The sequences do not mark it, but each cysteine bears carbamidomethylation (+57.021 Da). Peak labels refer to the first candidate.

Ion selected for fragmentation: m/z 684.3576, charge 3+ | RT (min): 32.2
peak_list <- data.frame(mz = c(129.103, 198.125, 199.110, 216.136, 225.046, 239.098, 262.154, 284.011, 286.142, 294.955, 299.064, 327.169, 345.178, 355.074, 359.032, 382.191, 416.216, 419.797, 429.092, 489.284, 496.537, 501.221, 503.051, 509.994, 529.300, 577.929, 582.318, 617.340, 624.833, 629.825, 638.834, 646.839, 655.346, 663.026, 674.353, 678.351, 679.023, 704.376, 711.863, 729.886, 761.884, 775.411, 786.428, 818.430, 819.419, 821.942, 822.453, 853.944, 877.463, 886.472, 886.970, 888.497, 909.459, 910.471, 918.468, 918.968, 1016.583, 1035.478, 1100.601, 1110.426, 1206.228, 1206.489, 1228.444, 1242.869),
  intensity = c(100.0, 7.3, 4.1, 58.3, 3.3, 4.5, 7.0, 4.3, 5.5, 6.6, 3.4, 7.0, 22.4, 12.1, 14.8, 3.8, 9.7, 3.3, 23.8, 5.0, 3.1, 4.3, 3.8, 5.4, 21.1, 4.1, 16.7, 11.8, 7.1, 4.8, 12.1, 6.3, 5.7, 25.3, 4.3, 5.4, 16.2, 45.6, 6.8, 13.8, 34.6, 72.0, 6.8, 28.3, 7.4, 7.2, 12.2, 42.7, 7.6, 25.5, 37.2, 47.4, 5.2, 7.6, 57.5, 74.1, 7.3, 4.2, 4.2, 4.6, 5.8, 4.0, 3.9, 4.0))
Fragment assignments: y2 +SR 262.15 | y4 +NI 489.28 | y5 +Q 617.34 | y6 +S 704.38 | y7 +A 775.41 | y8 +L 888.50 | y9 +K 1016.58 | y10++ +M(ox) 582.32 | y11++ +E 646.84 | y13++ +TE 761.88 | y14++ +L 818.43 | y15++ +A 853.94 | y16++ +E 918.47 | y17+++ +K 655.35 | b2 +SK 216.14 | b3 +E 345.18 | b4 +A 416.22 | b5 +L 529.30 | b9 1035.48 | b11++ +KL 638.83 | b12++ +A 674.35 | y13-CH4SO++ 729.89 | y14-CH4SO++ 786.43 | y15-CH4SO++ 821.94 | y16-H2O++ 909.46 | b2-H2O 198.13 | b2-NH3 199.11 | b3-H2O 327.17 | b11-H2O++ 629.83 | b16-H2O++ 886.47 | parent-CH4SO+++ 663.03 | parent-H2O+++ 678.35 | b16-H2O++ M+1 886.97 | y16++ M+1 918.97
Peptide candidates:
- SKEALTEEM(ox)KLASQNISR (confidence 0.99)
PTMs: oxidation on M9; Theoretical neutral mass: 2050.0365 Da; Error: +7.1 ppm; Matched intensity: 71%; Cleavages seen: 14 of 17; Observed mass: 2050.051 Da

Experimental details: The analysed material came from Homo sapiens. Proteins were proteolysed with trypsin. MS2 fragmentation method: HCD.